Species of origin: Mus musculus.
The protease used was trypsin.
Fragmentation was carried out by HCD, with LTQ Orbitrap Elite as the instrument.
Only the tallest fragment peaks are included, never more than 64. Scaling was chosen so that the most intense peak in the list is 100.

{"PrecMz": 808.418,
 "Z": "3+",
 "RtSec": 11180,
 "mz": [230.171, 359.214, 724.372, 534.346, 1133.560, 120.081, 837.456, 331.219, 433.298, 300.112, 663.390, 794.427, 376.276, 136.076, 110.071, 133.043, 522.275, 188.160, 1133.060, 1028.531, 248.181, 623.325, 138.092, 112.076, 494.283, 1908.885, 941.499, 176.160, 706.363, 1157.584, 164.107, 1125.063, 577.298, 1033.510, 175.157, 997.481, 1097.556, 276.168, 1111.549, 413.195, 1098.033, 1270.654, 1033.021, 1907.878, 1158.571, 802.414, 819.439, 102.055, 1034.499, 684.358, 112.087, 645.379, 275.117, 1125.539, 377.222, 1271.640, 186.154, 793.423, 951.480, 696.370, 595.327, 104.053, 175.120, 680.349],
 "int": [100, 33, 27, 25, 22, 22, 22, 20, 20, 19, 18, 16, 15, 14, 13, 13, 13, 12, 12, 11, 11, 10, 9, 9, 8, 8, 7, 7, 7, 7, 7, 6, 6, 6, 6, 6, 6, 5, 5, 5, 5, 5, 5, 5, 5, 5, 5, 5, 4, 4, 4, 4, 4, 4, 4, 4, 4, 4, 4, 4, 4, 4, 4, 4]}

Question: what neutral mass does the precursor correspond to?
First m/z − 1.00728, then × 3: 2422.232 Da.

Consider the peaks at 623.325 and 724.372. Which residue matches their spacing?
A residue mass of 101.048, that of threonine (T), matches the observed gap of 101.047.

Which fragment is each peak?
m/z 376.276: y1
m/z 433.298: y2
m/z 534.346: y3
m/z 663.390: y4
m/z 794.427: y5
m/z 941.499: y6
m/z 1028.531: y7
m/z 1270.654: y9
m/z 951.480: y14++
m/z 1033.021: y15++
m/z 359.214: b1
m/z 522.275: b2
m/z 623.325: b3
m/z 724.372: b4
m/z 837.456: b5
m/z 997.481: b6
m/z 577.298: b7++
m/z 645.379: y4-H2O
m/z 706.363: b4-H2O
m/z 819.439: b5-H2O
m/z 331.219: a1
m/z 494.283: a2
m/z 595.327: a3
m/z 802.414: prec-H2O+++
m/z 102.055: Imm-E
m/z 104.053: Imm-M
m/z 112.087: Imm-R-NH3
m/z 120.081: Imm-F
m/z 133.043: Imm-C(cam)
m/z 136.076: Imm-Y
m/z 230.171: cleaved tag

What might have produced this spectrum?
(tmt)-EYTTIC(cam)RLESFMETGK(tmt)
How sure: 99%

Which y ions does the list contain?
y1, y2, y3, y4, y5, y6, y7, y9, y14 and y15.